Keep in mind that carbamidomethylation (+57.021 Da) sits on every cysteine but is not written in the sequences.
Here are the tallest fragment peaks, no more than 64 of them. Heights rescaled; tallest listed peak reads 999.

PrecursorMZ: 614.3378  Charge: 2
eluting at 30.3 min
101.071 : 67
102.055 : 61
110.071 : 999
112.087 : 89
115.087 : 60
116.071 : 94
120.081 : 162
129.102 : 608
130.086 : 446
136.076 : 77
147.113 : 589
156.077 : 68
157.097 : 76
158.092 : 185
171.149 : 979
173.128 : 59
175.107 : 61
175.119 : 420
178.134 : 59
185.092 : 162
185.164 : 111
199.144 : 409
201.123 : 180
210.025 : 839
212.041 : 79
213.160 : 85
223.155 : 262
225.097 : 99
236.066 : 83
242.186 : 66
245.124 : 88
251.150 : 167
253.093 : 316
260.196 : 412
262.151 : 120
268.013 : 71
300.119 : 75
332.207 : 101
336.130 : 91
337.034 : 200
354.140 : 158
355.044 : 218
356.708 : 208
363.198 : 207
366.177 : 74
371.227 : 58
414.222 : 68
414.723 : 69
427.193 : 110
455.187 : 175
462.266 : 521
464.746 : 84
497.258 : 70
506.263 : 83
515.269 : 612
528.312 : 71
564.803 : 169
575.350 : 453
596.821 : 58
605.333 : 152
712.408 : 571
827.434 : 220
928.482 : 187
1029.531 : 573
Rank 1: VVTTDHIVTSR
Probability correct: 99%
Other possibilities: -
Mods: none | Elemental formula: C52H90N16O18 | Monoisotopic mass: 1226.6619 Da | Backbone bonds with an ion: 10 of 10 | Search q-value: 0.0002 | From protein: D-lactate dehydratase (Bm1804, A0A0H5S602) | Position in protein: 178-188 | Taxon: Brugia malayi | Precursor neutral mass: 1226.661 Da | Stretches of unproven order: none
Fragment annotation: 110.071 -> Imm-H | 171.149 -> a(2) | 515.269 -> y(9) 2+ | 1029.531 -> y(9) | 712.408 -> y(6) | 462.266 -> y(4) | 575.350 -> y(5) | 175.119 -> y(1) | 199.144 -> b(2) | 253.093 -> int. DH | 223.155 -> int. HI-CO | 827.434 -> y(7) | 356.708 -> y(6) 2+ | 363.198 -> y(3) | 928.482 -> y(8) | 158.092 -> y(1)-NH3 | 201.123 -> int. VT | 455.187 -> int. TTDH | 564.803 -> y(10) 2+ | 251.150 -> int. HI | 354.140 -> int. TDH | 605.333 -> parent-H2O 2+ | 262.151 -> y(2) | 185.164 -> int. IV-CO | 225.097 -> int. DH-CO | 336.130 -> int. TDH-H2O | 112.087 -> Imm-R-NH3 | 245.124 -> y(2)-NH3 | 213.160 -> int. IV | 464.746 -> y(8) 2+ | 506.263 -> y(9)-H2O 2+ | 366.177 -> int. DHI | 414.723 -> y(7) 2+ isotope | 414.222 -> y(7) 2+ | 173.128 -> int. VT-CO

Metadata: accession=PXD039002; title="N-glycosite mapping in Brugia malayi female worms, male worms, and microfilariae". The sample is from Brugia malayi. Recorded for this sample: material: microfilariae; time: microfilariae; treatment: PNGase F deglycosylation in 18O water; extract: total tryptic peptides (no enrichment). For digestion, trypsin was used. Fragmentation was carried out by HCD, with Q Exactive as the instrument.